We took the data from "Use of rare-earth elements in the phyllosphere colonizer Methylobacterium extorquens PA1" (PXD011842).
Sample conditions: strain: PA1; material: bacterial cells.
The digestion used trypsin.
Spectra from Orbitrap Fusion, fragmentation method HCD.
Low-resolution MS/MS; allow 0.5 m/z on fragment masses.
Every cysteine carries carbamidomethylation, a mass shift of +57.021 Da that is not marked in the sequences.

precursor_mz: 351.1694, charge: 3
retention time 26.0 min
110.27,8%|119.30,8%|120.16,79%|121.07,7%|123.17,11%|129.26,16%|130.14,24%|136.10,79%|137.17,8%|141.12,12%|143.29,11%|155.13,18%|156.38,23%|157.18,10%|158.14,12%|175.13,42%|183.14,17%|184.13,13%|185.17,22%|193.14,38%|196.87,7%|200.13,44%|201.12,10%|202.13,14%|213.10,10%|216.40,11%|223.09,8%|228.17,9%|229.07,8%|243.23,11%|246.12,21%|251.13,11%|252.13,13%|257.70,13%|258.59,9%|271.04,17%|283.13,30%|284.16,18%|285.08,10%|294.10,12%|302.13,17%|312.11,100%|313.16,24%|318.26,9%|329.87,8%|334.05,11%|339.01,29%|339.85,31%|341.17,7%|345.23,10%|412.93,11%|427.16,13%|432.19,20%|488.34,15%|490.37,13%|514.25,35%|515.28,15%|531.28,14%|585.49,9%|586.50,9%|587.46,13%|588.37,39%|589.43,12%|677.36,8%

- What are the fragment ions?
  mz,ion
175.13,y1
312.11,y2
427.16,y3
514.25,y4
257.70,y4++
677.36,y5
412.93,y6++
228.17,b2
200.13,a2
110.27,immonium H
120.16,immonium F
136.10,immonium Y
515.28,y4 isotope

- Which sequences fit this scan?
  1. NIFYSDHR, 99%

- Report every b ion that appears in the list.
  b2.

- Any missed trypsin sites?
  The peptide contains none.

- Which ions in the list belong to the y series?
  y1, y2, y3, y4, y5 and y6.